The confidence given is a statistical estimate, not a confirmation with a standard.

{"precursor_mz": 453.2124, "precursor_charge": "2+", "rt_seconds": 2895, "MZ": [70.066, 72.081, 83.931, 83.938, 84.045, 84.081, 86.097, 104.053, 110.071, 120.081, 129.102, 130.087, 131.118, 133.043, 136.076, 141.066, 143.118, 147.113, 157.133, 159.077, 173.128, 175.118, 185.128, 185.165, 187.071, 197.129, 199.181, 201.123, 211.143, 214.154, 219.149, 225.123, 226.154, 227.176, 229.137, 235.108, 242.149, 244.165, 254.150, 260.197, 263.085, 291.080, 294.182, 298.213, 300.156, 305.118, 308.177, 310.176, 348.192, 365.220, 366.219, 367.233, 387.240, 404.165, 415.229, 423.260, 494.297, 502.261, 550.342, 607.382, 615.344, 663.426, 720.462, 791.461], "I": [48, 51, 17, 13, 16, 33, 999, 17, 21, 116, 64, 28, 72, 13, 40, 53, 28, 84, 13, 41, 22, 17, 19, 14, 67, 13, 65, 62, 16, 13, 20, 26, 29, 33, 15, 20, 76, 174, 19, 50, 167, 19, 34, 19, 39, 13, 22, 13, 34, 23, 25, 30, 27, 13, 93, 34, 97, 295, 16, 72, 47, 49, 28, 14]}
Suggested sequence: C[Pyro-carbamidomethyl]FLSGNPK
Match probability: 65%
Peaks accounted for: {"70.07": "imm P", "84.08": "imm K-NH3", "86.10": "imm L/I", "120.08": "imm F", "129.10": "y1-H2O+", "130.09": "y1-NH3+", "147.11": "y1+", "173.13": "int LS-CO", "201.12": "int LS", "226.15": "y2-H2O+", "244.17": "y2+", "263.09": "a2+", "291.08": "b2+", "308.18": "y6++", "348.19": "int FLS", "404.17": "b3+", "415.23": "y4+", "502.26": "y5+", "615.34": "y6+"}

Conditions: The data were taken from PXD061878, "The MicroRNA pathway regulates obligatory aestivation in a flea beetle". Species of origin: Psylliodes chrysocephalus. The proteins were cleaved with trypsin. MS instrument: Q Exactive | fragmentation: HCD.